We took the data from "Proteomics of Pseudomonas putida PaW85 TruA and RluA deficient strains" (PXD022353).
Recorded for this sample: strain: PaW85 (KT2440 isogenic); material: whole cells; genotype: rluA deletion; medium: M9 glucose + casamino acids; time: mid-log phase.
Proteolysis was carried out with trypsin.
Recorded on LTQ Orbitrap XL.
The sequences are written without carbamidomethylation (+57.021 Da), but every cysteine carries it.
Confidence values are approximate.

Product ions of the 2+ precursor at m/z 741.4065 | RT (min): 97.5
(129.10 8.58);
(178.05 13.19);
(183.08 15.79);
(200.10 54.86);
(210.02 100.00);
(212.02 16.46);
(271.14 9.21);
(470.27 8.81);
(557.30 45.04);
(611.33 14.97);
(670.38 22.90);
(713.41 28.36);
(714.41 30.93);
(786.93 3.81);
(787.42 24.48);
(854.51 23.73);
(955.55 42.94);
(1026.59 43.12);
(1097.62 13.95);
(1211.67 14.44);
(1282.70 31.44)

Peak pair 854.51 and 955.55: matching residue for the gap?
The spacing of 101.04 matches threonine (T), whose residue mass is 101.05.

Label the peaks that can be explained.
200.10 is b2 | 557.30 is y5 | 1026.59 is y10 | 955.55 is y9 | 1282.70 is y13 | 854.51 is y8 | 670.38 is y6 | 183.08 is b2-NH3 | 1211.67 is y12 | 1097.62 is y11 | 271.14 is b3 | 470.27 is y4

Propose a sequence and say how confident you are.
1. AQANAATLAISPTPR, very strong, 99%

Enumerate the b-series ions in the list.
b2 and b3.

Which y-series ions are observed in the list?
y4, y5, y6, y8, y9, y10, y11, y12 and y13.

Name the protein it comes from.
Uncharacterized protein (PP_1961, Q88LH1), residues 152 to 166.

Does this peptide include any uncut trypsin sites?
Missed sites: 0.